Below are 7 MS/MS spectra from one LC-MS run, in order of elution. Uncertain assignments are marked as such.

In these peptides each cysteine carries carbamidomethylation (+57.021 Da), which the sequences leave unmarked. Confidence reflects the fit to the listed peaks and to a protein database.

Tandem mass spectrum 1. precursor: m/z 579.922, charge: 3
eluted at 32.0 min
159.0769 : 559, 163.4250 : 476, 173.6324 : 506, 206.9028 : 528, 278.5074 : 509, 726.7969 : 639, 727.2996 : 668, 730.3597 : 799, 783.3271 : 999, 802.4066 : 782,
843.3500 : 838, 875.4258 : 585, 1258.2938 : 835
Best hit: ATLDSMHQM(ox)ASGWMR [30%]; alternatively ATLDSM(ox)HQMASGWMR [15%]; alternatively ATLDSMHQMASGWM(ox)R [15%]
Localization is not certain.
Peaks accounted for for the first candidate:
y12 2+ 726.7969
y12 2+ 13C 727.2996
y13 2+ 783.3271

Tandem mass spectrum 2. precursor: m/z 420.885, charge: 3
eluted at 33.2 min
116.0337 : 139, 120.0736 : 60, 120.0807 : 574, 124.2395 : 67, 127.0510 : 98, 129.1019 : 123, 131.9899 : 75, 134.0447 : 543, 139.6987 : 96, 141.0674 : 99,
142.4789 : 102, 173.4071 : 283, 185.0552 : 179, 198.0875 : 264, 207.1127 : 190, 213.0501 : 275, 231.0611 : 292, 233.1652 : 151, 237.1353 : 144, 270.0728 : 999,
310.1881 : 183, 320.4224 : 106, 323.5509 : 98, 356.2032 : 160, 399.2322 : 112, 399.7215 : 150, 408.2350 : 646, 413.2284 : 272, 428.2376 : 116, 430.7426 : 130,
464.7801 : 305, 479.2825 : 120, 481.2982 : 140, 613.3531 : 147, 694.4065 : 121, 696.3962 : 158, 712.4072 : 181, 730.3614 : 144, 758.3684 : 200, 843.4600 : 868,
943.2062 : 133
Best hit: IKHVMSFIGND [90%]
Mods: none | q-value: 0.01 | Protein: Gamma-aminobutyraldehyde dehydrogenase (prr, A0A0D8FY51) | Residues: 467-477 | Order not fixed by the main ion series: I1-S6, I8-N10
Peaks accounted for:
y1-H2O 116.0337
F immonium 120.0807
y1 134.0447
y2-NH3 231.0611
b7-H2O 2+ 413.2284
b6 696.3962
b7 843.4600

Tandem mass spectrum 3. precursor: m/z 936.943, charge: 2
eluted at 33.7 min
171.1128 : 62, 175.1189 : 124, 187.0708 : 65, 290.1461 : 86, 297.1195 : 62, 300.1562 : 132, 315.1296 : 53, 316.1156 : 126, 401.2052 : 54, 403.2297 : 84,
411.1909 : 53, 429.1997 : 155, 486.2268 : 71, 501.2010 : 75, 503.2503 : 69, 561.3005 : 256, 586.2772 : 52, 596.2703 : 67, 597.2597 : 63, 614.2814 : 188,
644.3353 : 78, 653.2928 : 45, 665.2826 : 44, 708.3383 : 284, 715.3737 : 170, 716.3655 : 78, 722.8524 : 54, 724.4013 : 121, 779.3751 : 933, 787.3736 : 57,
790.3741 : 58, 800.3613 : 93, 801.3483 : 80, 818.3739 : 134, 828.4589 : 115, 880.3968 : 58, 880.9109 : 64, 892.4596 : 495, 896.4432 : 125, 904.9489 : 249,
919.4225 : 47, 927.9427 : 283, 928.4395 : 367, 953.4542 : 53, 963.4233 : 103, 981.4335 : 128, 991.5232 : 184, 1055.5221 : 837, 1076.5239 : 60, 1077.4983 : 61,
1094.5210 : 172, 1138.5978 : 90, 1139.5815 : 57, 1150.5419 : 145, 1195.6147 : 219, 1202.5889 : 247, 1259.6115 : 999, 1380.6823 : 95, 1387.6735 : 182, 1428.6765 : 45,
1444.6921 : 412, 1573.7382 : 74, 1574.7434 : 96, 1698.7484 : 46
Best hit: IGEEGQGFYIAM(ox)GTLDR [99%]
Mods: oxidation on M12 | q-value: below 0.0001 | Protein: Acyl-CoA dehydrogenase (acdA3, A0A0D8FWK1) | Residues: 244-260 | Order not fixed by the main ion series: G13-T14
Peaks accounted for:
b2 171.1128
y1 175.1189
int(GE) 187.0708
y2 290.1461
int(EGQ-H2O) 297.1195
b3 300.1562
int(EGQ) 315.1296
int(GEE) 316.1156
a4 401.2052
y3 403.2297
b4-H2O 411.1909
b4 429.1997
b5 486.2268
y5 561.3005
b6-H2O 596.2703
b6-NH3 597.2597
b6 614.2814
y6-CH4SO 644.3353
b7-H2O 653.2928
y6 708.3383
y7-CH4SO 715.3737
y13 2+ 722.8524
y7 779.3751
y14 2+ 787.3736
a8 790.3741
b8-H2O 800.3613
b8-NH3 801.3483
b8 818.3739
y8-CH4SO 828.4589
y16 2+ 880.3968
y8 892.4596
precursor-CH4SO 2+ 904.9489
precursor-H2O 2+ 927.9427
precursor-NH3 2+ 928.4395
b9-H2O 963.4233
b9 981.4335
y9-CH4SO 991.5232
y9 1055.5221
b10-NH3 1077.4983
b10 1094.5210
y10-CH4SO 1138.5978
y11-CH4SO 1195.6147
y10 1202.5889
y11 1259.6115
y12 1387.6735
y13 1444.6921
y14 1573.7382
y14 13C 1574.7434

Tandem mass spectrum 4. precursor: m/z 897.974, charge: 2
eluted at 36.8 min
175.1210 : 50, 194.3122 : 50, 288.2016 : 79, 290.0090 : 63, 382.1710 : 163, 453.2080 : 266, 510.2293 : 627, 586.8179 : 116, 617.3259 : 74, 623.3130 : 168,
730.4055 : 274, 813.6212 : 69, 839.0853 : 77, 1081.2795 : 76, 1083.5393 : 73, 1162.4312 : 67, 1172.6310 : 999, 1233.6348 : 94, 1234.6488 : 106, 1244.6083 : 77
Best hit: (pyro)-QAAAGAGIPMTIPATTVNK [90%]
Mods: cyclisation to pyroglutamate on the N-terminus | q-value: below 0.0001 | Protein: Probable acetyl-CoA acetyltransferase (FEAC_16510, A0A0D8FTW0) | Residues: 68-86 | Order not fixed by the main ion series: Q1-G5, P9-I12, P13-A14, T15-K19
Peaks accounted for:
b5 382.1710
b6 453.2080
b7 510.2293
y11 2+ 586.8179
b8 623.3130
y7 730.4055
y11 1172.6310
b14 1233.6348
b14 13C 1234.6488

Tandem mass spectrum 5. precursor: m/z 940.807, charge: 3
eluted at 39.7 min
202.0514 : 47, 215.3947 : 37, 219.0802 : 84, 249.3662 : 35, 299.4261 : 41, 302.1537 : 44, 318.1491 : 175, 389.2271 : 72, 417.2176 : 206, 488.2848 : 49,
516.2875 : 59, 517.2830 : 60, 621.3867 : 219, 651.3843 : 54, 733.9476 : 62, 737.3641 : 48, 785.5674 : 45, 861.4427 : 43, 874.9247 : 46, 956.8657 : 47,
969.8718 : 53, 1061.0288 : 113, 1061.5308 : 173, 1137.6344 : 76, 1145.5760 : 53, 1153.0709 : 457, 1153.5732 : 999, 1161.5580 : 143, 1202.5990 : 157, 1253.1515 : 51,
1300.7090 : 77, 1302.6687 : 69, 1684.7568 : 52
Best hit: AM(ox)VVVPSPMGGDYTVYSSTQIPHVLR [90%]
Mods: oxidation on M2 | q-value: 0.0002 | Protein: Carbon monoxide dehydrogenase large chain (cutL1, A0A0D8FW69) | Residues: 208-233 | Order not fixed by the main ion series: A1-M2, P6-S7, P8-V15, S17-I21, P22-R26
Peaks accounted for:
b2 219.0802
b3 318.1491
b4 417.2176
b5 516.2875
y5 621.3867
y19 2+ 1061.0288
y19 2+ 13C 1061.5308
y10 1137.6344
y21 2+ 1153.0709
y21 2+ 13C 1153.5732
y22 2+ 1202.5990
y11 1300.7090

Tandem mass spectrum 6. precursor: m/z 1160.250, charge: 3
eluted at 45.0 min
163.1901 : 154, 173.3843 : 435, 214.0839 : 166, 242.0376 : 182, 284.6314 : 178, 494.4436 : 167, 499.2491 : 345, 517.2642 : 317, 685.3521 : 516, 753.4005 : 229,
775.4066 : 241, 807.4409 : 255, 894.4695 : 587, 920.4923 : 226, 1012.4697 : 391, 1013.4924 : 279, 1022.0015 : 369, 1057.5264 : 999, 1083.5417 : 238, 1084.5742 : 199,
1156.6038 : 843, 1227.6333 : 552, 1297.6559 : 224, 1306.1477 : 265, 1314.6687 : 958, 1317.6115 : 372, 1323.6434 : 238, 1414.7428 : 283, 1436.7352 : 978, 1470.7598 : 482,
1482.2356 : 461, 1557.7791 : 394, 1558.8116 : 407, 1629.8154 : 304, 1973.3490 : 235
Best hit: TSLSQPAPSPTAANLPDTTASGVSAVYSFLNSQAK [90%]
Mods: none | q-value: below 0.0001 | Protein: Bacterial extracellular solute-binding protein (FEAC_09250, A0A0D8FVB3) | Residues: 200-234 | Order not fixed by the main ion series: T1-Q5, P6-A7, P8-N14, P16-A20, G22-V23, F29-K35
Peaks accounted for:
b5-H2O 499.2491
b5 517.2642
b7 685.3521
y7 807.4409
y8 894.4695
y20-NH3 2+ 1013.4924
y20 2+ 1022.0015
y9 1057.5264
y10 1156.6038
y11 1227.6333
y12-NH3 1297.6559
y12 1314.6687
b14 1323.6434
b15 1436.7352
y14 1470.7598
y15 1557.7791

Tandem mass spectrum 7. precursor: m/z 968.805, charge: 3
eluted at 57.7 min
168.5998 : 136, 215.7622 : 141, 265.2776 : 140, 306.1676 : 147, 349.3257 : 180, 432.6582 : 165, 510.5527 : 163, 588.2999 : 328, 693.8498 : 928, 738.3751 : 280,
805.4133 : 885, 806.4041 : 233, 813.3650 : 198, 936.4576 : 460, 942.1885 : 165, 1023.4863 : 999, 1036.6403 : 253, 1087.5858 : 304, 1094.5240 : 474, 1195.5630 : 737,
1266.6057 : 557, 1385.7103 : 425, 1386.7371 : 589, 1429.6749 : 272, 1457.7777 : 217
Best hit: APADITIGTTYAATGAYATASMPEFDGLK [90%]
Mods: none | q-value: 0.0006 | Protein: Leucine-specific-binding protein (livK, A0A0D8FQH3) | Residues: 39-67 | Order not fixed by the main ion series: A1-A16, P23-K29
Peaks accounted for:
y7 805.4133
y8 936.4576
y9 1023.4863
y10 1094.5240
y11 1195.5630
y12 1266.6057
y13 1429.6749

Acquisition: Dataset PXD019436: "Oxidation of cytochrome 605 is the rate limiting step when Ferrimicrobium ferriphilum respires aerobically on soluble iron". Sample: Ferrimicrobium acidiphilum DSM 19497. The sample: strain: DSM 19497; material: cells. Proteolytic enzyme: trypsin. Measured on Orbitrap Fusion (HCD).